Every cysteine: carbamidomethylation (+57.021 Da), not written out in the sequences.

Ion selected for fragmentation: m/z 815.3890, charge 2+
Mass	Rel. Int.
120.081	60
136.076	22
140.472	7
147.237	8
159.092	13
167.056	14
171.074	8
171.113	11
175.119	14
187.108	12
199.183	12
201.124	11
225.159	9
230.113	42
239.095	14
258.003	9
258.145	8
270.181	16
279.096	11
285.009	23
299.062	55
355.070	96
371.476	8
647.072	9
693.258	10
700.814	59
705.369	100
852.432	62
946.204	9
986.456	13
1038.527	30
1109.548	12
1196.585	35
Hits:
  YDLEAWFPASGAFR: 90%
Modified residues: none | Elemental formula: C78H104N18O21 | Calculated mass: 1628.7623 Da | Mass error: +0.7 ppm | Share of listed intensity explained: 39% | Cleavages seen: 6 of 13 | From protein: serine--tRNA ligase (Tb11.02.5020, Q384V4) | Protein positions: 370-383 | Protein's organism: Trypanosoma brucei | Order not fixed by the main ion series: Y1-D2, L3-E4, P8-F13
Peak identities: 705.369 (y7+); 852.432 (y8+); 120.081 (F immonium); 1038.527 (y9+); 136.076 (Y immonium); 175.119 (y1+); 159.092 (W immonium); 1109.548 (y10+); 279.096 (b2+)

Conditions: Biological source: Trypanosoma brucei. Sample details: material: cells; time: bloodstream form. Digestion was done with trypsin. Source instrument: Q Exactive. Note that fragments of known charge are reported as if singly charged.